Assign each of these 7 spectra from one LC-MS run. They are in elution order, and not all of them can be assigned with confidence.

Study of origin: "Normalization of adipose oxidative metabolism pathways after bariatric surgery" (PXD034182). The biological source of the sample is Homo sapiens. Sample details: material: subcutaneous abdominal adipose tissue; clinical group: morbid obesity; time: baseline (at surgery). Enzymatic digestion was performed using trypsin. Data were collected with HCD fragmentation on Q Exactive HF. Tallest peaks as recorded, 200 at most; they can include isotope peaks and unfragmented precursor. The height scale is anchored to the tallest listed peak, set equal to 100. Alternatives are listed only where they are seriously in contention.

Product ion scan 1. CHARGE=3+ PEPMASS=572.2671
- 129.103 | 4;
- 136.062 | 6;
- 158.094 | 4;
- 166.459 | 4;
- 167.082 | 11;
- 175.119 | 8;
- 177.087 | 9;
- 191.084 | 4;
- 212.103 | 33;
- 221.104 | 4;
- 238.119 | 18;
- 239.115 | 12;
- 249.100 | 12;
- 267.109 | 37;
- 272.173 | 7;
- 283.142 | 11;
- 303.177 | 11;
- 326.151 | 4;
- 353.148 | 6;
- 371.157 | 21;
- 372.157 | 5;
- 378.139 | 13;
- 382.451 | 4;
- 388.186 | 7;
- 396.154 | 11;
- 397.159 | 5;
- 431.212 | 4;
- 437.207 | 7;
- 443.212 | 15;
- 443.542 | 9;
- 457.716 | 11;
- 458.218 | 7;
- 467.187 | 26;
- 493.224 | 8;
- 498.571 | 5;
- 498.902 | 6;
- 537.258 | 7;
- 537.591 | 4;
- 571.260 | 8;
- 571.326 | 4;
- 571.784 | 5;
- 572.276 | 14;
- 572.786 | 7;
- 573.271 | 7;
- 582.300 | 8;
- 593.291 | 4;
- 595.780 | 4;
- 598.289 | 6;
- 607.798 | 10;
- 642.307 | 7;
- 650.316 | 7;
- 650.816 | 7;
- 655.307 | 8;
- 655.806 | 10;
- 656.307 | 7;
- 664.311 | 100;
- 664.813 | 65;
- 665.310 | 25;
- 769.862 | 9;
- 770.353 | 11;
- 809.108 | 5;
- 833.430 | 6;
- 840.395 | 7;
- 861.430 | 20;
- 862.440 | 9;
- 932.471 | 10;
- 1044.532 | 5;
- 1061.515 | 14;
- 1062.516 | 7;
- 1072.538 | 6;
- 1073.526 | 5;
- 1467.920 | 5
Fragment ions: 177.087: y(2), 388.186: y(4), 267.109: b(2), 396.154: b(3), 467.187: b(4), 457.716: b(8)^2+, 664.311: b(12)^2+, 769.862: b(14)^2+, 371.157: y(4)-NH3, 249.100: b(2)-H2O, 378.139: b(3)-H2O, 598.289: b(11)-H2O^2+, 655.307: b(12)-H2O^2+, 655.806: b(12)-NH3^2+, 239.115: a(2), 212.103: int. NP, 283.142: int. PNA, 372.157: y(4)-NH3 M+1, 397.159: b(3) M+1, 458.218: b(8)^2+ M+1, 656.307: b(12)-NH3^2+ M+1, 664.813: b(12)^2+ M+1, 665.310: b(12)^2+ M+2
Leading candidate: HEEAPGHRPTTNPNAS (probable)
Mods: none
Formula: C70H107N25O26
Explained intensity: 55%
Source protein: Cysteine and glycine-rich protein 1 (CSRP1, P21291)
Residues the ladder does not order: H1-E2, P5-R8, P9-N12, P13-N14, A15-S16

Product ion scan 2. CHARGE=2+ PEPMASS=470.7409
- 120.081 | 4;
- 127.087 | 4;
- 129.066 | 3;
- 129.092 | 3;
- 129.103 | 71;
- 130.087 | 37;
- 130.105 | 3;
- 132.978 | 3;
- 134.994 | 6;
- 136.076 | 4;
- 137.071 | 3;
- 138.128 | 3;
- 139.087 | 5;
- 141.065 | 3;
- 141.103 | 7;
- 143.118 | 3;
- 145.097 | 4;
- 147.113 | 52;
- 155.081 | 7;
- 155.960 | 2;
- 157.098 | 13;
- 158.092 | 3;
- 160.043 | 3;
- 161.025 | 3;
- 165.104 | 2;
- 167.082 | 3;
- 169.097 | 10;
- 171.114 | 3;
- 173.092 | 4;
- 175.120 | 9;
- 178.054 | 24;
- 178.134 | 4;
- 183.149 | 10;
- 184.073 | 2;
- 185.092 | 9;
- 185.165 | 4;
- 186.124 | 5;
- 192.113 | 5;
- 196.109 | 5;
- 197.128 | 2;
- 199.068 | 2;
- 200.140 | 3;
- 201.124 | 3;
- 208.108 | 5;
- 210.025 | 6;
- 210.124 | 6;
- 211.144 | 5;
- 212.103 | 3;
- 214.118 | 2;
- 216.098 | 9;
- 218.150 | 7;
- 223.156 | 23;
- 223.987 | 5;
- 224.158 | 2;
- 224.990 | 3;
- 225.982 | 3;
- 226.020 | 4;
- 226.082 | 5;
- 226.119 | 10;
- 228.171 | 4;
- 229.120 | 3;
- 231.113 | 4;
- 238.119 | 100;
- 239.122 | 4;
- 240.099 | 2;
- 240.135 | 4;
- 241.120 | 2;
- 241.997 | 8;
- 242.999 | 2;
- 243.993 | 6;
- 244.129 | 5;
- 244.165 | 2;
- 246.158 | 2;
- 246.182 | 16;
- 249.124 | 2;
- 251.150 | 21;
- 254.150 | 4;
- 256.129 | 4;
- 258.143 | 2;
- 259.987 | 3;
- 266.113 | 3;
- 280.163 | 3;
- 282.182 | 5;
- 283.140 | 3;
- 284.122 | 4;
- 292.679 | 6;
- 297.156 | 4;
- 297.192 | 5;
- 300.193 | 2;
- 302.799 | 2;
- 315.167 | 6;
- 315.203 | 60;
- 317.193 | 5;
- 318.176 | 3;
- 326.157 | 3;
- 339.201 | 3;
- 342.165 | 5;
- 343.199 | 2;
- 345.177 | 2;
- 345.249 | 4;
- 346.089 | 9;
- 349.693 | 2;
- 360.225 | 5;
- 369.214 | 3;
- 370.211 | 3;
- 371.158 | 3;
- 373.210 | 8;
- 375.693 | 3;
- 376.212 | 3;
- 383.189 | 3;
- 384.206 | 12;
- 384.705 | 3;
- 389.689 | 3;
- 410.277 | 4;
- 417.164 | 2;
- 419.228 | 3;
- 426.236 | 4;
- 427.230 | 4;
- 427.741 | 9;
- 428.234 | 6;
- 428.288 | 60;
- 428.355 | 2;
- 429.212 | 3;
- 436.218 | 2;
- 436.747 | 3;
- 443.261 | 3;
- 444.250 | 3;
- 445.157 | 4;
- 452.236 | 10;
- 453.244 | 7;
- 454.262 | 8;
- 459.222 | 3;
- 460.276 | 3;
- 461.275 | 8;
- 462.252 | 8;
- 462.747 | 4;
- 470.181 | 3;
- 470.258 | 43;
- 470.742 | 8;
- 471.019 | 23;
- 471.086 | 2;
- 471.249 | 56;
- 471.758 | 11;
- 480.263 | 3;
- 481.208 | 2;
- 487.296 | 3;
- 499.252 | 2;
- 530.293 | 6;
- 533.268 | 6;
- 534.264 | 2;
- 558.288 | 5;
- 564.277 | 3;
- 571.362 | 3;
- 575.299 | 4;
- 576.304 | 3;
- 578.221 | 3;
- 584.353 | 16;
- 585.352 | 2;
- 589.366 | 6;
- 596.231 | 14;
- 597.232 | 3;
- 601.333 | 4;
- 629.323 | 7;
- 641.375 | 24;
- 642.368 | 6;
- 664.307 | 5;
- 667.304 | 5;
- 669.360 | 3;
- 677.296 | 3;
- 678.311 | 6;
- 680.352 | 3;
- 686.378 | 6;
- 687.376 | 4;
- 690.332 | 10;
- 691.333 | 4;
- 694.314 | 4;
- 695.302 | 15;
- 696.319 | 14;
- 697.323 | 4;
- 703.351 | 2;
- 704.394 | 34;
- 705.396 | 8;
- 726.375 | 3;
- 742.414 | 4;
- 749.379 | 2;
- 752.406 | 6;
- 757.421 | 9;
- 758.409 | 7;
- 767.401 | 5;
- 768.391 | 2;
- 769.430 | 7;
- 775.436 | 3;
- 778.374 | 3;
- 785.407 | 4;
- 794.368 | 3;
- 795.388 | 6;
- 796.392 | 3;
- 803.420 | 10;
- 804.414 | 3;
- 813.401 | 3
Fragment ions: 147.113: y(1), 246.182: y(2), 345.249: y(3), 460.276: y(4), 575.299: y(5), 690.332: y(6), 803.420: y(7), 251.150: b(2), 481.208: b(4), 596.231: b(5), 695.302: b(6), 794.368: b(7), 129.103: y(1)-H2O, 130.087: y(1)-NH3, 228.171: y(2)-H2O, 785.407: y(7)-H2O, 578.221: b(5)-H2O, 677.296: b(6)-H2O, 223.156: a(2), 667.304: a(6), 470.742: prec^2+, 130.105: y(1)-H2O M+1, 224.158: a(2) M+1, 597.232: b(5) M+1, 691.333: y(6) M+1
Leading candidate: HLN[Deamidated]DDVVK (secure)
Mods: deamidation on N3
Formula: C40H65N11O15
Explained intensity: 22%
Source protein: Caveolin-1 (CAV1, Q03135)
Residues the ladder does not order: none

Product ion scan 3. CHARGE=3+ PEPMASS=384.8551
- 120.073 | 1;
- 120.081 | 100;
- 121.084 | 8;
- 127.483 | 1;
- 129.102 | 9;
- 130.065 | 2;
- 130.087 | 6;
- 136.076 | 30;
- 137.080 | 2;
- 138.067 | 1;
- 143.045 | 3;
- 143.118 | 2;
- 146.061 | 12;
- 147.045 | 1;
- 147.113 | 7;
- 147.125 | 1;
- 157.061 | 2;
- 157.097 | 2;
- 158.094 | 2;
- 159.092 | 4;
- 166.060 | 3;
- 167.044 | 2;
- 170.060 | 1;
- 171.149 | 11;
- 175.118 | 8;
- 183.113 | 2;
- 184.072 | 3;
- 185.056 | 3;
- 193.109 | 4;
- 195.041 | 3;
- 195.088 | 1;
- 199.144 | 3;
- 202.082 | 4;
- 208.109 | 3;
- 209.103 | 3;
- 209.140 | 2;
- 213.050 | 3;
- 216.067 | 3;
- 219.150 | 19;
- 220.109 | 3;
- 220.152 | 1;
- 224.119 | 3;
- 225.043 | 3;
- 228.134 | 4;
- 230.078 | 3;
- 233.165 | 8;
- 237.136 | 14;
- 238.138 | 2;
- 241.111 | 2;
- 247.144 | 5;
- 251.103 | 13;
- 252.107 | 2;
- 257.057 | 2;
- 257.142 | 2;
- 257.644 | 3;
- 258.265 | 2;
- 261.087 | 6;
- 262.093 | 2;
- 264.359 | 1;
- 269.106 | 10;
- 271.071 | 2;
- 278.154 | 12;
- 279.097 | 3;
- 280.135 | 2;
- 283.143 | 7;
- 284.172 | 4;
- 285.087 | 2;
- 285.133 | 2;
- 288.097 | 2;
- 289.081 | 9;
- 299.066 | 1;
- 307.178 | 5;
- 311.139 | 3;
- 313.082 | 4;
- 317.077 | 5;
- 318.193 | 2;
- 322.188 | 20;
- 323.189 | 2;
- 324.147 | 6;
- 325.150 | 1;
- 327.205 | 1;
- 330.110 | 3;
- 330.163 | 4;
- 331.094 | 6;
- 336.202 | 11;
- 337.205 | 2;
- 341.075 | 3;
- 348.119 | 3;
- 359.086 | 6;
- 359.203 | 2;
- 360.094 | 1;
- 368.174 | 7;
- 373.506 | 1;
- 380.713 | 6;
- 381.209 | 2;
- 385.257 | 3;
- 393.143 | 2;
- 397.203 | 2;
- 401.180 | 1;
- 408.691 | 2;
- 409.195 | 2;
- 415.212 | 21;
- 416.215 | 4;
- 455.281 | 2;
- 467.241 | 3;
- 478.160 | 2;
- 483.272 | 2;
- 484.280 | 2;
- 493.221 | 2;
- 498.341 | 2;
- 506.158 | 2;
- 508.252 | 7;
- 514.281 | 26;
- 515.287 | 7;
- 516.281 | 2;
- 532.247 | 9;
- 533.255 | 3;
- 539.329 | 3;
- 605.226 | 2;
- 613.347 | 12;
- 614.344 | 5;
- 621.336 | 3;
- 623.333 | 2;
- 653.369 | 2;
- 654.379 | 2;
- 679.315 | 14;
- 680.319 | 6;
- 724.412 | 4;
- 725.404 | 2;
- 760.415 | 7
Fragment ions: 147.113: y(1), 278.154: y(2), 415.212: y(3), 208.109: y(3)^2+, 514.281: y(4), 257.644: y(4)^2+, 613.347: y(5), 307.178: y(5)^2+, 760.415: y(6), 380.713: y(6)^2+, 230.078: b(2), 393.143: b(3), 129.102: y(1)-H2O, 130.087: y(1)-NH3, 397.203: y(3)-H2O, 213.050: b(2)-NH3, 202.082: a(2), 171.149: int. VV-CO, 199.144: int. VV, 209.140: int. VH-CO, 219.150: int. FV-CO, 237.136: int. VH, 241.111: int. HM-CO, 247.144: int. FV, 251.103: int. DY-CO, 269.106: int. HM, 279.097: int. DY, 283.143: int. YF-CO, 311.139: int. YF, 336.202: int. VVH, 368.174: int. VHM, 467.241: int. VVHM, 483.272: int. FVVH, 120.081: imm. F, 136.076: imm. Y, 121.084: imm. F M+1, 137.080: imm. Y M+1, 220.152: int. FV-CO M+1, 238.138: int. VH M+1, 252.107: int. DY-CO M+1, 337.205: int. VVH M+1, 416.215: y(3) M+1, 515.287: y(4) M+1
Leading candidate: NDYFVVHMK (secure)
Mods: none
Formula: C53H77N13O14S
Explained intensity: 58%
Source protein: Protein S100-A10 (S100A10, P60903)
Residues the ladder does not order: N1-D2

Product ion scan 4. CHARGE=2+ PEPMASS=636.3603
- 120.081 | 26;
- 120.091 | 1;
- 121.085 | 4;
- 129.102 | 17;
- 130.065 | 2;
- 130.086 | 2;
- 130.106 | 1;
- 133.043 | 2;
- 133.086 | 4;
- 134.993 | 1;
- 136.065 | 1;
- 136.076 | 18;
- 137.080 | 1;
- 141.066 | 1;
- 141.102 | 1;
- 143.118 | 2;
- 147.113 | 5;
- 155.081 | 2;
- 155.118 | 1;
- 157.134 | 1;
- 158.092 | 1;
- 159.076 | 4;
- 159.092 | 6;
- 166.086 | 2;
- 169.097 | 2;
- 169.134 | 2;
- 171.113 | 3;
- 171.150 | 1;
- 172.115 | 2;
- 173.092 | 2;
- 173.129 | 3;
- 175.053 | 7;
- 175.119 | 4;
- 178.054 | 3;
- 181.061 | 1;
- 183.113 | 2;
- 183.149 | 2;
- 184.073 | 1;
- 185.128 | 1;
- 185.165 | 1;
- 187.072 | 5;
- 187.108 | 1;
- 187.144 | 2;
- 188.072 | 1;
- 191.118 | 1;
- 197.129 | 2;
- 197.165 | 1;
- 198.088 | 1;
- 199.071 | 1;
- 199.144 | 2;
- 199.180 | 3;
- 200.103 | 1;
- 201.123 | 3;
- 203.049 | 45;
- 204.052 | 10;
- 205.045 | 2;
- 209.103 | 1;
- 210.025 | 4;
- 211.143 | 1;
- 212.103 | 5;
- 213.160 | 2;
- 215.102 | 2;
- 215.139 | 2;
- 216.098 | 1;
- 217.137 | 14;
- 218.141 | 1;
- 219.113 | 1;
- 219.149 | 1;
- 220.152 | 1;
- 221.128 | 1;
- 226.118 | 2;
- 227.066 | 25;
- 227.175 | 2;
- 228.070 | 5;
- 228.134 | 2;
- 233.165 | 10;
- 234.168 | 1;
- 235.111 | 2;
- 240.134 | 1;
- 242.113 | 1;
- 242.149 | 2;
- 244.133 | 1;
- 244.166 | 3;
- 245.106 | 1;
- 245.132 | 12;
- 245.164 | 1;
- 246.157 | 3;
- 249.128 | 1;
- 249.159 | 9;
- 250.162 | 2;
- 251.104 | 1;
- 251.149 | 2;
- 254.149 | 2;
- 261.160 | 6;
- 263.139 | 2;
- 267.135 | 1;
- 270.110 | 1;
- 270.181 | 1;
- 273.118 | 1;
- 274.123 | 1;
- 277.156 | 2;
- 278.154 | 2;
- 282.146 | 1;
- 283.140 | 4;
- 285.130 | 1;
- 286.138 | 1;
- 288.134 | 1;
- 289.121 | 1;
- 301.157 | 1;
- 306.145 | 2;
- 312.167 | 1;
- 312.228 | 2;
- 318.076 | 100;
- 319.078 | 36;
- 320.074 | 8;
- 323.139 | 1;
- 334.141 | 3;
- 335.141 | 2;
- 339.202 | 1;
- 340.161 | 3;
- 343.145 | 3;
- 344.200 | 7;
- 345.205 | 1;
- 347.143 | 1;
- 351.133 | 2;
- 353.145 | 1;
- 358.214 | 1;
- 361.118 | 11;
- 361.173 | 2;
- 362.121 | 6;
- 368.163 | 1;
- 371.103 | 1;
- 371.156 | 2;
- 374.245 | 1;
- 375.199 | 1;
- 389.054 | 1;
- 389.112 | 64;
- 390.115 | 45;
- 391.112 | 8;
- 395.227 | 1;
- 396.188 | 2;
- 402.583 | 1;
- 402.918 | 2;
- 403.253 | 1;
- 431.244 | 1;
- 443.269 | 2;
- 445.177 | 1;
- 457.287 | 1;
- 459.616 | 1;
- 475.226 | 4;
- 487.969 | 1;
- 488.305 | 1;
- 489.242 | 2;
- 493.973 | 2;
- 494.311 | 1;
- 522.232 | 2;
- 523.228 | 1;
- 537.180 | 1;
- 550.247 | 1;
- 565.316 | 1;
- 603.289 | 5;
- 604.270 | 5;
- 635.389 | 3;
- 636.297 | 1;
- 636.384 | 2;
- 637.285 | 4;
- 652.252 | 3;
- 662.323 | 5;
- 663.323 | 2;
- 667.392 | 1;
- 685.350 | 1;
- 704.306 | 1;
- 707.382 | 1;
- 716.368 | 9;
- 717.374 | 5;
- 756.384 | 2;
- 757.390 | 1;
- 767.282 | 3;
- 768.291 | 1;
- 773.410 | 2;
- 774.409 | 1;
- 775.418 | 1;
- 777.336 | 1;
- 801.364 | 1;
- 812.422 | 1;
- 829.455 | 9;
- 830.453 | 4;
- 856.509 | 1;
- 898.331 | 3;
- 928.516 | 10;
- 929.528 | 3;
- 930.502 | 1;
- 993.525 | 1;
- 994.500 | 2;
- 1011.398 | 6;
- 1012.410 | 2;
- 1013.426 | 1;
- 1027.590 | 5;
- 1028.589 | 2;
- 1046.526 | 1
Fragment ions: 475.226: y(4), 603.289: y(5), 716.368: y(6), 829.455: y(7), 928.516: y(8), 1027.590: y(9), 245.132: b(2), 344.200: b(3), 443.269: b(4), 273.118: y(2)-NH3, 812.422: y(7)-NH3, 217.137: a(2), 218.141: a(2) M+1, 345.205: b(3) M+1, 717.374: y(6) M+1, 830.453: y(7) M+1, 929.528: y(8) M+1, 1028.589: y(9) M+1
Leading candidate: MLVVLLQANRD (probable)
Mods: none
Formula: C55H98N16O16S
Explained intensity: 11%
Source protein: Annexin A5 (ANXA5, P08758)
Residues the ladder does not order: M1-L2, A8-D11

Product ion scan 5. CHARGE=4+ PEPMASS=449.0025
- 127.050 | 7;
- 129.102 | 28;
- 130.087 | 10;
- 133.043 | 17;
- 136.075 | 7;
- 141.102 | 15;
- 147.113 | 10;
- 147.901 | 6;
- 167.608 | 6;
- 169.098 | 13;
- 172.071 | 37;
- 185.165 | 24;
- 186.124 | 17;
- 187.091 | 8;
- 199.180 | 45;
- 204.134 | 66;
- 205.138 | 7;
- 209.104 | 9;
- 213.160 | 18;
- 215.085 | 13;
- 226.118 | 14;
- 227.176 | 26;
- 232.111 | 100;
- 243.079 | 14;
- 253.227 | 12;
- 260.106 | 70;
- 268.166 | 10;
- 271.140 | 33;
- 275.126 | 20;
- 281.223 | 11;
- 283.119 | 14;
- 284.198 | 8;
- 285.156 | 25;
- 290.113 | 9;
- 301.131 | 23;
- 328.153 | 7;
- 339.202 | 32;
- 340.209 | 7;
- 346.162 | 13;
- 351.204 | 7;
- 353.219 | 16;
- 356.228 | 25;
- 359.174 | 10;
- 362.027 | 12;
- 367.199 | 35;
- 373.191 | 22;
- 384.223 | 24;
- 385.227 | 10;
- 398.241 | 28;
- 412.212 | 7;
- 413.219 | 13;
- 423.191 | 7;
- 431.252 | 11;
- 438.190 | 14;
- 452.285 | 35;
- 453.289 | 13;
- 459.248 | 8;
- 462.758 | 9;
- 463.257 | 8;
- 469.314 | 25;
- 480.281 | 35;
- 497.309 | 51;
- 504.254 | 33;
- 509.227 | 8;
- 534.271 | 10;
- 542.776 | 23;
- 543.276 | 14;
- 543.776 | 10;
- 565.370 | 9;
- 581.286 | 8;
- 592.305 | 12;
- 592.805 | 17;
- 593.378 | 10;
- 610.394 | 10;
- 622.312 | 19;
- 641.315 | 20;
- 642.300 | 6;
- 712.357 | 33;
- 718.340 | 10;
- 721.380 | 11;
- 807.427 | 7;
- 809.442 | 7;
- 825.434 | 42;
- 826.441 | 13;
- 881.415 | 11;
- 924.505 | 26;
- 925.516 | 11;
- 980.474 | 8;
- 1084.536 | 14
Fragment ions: 147.113: y(1), 204.134: y(2), 351.204: y(3), 504.254: y(4), 641.315: y(5), 712.357: y(6), 825.434: y(7), 413.219: y(7)^2+, 924.505: y(8), 462.758: y(8)^2+, 1084.536: y(9), 542.776: y(9)^2+, 592.305: y(10)^2+, 227.176: b(2), 284.198: b(3), 398.241: b(4), 497.309: b(5), 610.394: b(6), 129.102: y(1)-H2O, 130.087: y(1)-NH3, 186.124: y(2)-H2O, 480.281: b(5)-NH3, 199.180: a(2), 469.314: a(5), 271.140: int. GNV, 285.156: int. LGN, 359.174: int. VC[Carbamidomethyl]V, 373.191: int. LVC[Carbamidomethyl], 384.223: int. LGNV, 438.190: int. HH[Oxidation]F, 509.227: int. AHH[Oxidation]F, 133.043: imm. C(cam), 205.138: y(2) M+1, 385.227: int. LGNV M+1, 463.257: y(8)^2+ M+1, 543.276: y(9)^2+ M+1, 543.776: y(9)^2+ M+2, 592.805: y(10)^2+ M+1, 826.441: y(7) M+1, 925.516: y(8) M+1
Leading candidate: LLGNVLVC[Carbamidomethyl]VLAHH[Oxidation]FGK (favoured)

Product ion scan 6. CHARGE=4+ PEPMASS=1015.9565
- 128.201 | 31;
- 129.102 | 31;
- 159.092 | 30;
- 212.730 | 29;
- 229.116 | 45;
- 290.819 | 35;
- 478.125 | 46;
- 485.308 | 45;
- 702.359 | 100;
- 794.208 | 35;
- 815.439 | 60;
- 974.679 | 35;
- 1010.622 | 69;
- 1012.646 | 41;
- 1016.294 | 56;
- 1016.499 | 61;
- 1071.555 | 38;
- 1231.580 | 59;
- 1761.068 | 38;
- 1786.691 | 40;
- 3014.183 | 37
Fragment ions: 485.308: y(5), 702.359: y(7), 815.439: y(8), 1071.555: y(10), 1231.580: y(11), 229.116: b(2), 129.102: y(1)-H2O, 159.092: imm. W
Leading candidate: VEIWHGGSWGTVC[Carbamidomethyl]DDSWDLDDAQVVC[Carbamidomethyl]QQLGC[Carbamidomethyl]GPALK selected as M+2 (uncertain) / VEIWHGGSWGTVC[Carbamidomethyl]DDSWDLDDAQ[Deamidated]VVC[Carbamidomethyl]QQLGC[Carbamidomethyl]GPALK selected as M+1 (outside chance)
The 1 Da shift has two readings: isotope or deamidation.

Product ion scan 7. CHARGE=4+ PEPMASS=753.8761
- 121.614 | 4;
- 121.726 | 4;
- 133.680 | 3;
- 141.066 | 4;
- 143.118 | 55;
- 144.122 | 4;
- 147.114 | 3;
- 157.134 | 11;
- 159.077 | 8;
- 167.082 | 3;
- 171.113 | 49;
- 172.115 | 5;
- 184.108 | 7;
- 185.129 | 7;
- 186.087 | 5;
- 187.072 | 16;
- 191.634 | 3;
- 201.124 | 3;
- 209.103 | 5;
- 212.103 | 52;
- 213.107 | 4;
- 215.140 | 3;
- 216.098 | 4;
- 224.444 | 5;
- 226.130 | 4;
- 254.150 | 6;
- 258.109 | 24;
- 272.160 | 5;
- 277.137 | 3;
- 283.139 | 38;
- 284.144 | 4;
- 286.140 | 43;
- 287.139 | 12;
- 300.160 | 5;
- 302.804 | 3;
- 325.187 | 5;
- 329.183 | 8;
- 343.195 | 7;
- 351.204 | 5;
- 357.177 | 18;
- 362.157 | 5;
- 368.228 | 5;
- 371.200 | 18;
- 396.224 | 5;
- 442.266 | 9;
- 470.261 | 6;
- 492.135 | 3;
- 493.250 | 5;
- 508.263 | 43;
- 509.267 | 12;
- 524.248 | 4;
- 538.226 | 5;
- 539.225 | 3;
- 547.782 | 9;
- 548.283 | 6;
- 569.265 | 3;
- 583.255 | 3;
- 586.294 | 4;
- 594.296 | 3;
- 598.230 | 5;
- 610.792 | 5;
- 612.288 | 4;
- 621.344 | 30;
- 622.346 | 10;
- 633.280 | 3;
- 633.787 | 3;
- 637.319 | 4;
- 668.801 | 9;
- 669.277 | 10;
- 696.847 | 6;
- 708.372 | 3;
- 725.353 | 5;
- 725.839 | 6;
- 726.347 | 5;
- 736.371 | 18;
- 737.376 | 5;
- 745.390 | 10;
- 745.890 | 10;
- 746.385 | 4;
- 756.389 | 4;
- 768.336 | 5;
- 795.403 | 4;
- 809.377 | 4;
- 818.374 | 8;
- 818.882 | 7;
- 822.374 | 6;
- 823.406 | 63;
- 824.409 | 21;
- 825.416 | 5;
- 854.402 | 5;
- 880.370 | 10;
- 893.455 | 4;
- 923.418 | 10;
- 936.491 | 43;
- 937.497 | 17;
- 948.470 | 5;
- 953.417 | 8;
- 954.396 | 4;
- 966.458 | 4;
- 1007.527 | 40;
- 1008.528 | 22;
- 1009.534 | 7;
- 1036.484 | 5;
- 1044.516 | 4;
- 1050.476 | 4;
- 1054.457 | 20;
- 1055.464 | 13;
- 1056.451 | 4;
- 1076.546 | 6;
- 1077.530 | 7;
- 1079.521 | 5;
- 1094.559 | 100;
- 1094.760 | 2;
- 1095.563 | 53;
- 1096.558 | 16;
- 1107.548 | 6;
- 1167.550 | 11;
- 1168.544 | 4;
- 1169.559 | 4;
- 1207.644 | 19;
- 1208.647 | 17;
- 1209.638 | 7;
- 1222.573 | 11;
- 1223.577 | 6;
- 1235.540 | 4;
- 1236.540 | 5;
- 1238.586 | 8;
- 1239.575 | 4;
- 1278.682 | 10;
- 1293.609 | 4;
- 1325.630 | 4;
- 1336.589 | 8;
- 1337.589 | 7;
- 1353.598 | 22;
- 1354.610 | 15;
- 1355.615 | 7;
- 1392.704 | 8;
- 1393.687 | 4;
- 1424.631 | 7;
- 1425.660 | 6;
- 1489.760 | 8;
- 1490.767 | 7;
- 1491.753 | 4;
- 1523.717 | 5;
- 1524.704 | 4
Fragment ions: 147.114: y(1), 371.200: y(3), 508.263: y(4), 621.344: y(5), 736.371: y(6), 823.406: y(7), 936.491: y(8), 1007.527: y(9), 1094.559: y(10), 547.782: y(10)^2+, 1207.644: y(11), 1278.682: y(12), 745.390: y(14)^2+, 1079.521: y(20)^2+, 171.113: b(2), 286.140: b(3), 357.177: b(4), 470.261: b(5), 756.389: b(8), 696.847: b(14)^2+, 1523.717: b(15), 283.139: y(2)-NH3, 1076.546: y(10)-H2O, 1077.530: y(10)-NH3, 143.118: a(2), 329.183: a(4), 442.266: a(5), 141.066: int. SA-H2O, 157.134: int. AL-CO, 159.077: int. SA, 184.108: int. PN-CO, 185.129: int. AL, 186.087: int. NA, 187.072: int. AD, 201.124: int. LS, 209.103: int. AH, 212.103: int. PN, 215.140: int. LT, 216.098: int. TN, 254.150: int. ALS-H2O, 258.109: int. ADA, 272.160: int. ALS, 343.195: int. ALSA, 362.157: int. HAH[Oxidation], 396.224: int. PNAL, 144.122: a(2) M+1, 172.115: b(2) M+1, 213.107: int. PN M+1, 284.144: y(2)-NH3 M+1, 509.267: y(4) M+1, 548.283: y(10)^2+ M+1, 622.346: y(5) M+1, 737.376: y(6) M+1, 745.890: y(14)^2+ M+1, 746.385: y(14)^2+ M+2, 824.409: y(7) M+1, 825.416: y(7) M+2, 937.497: y(8) M+1, 1008.528: y(9) M+1, 1009.534: y(9) M+2, 1095.563: y(10) M+1, 1096.558: y(10) M+2, 1208.647: y(11) M+1
Leading candidate: VADALTNAVAHVDDMPNALSALSDLHAH[Oxidation]K (favoured)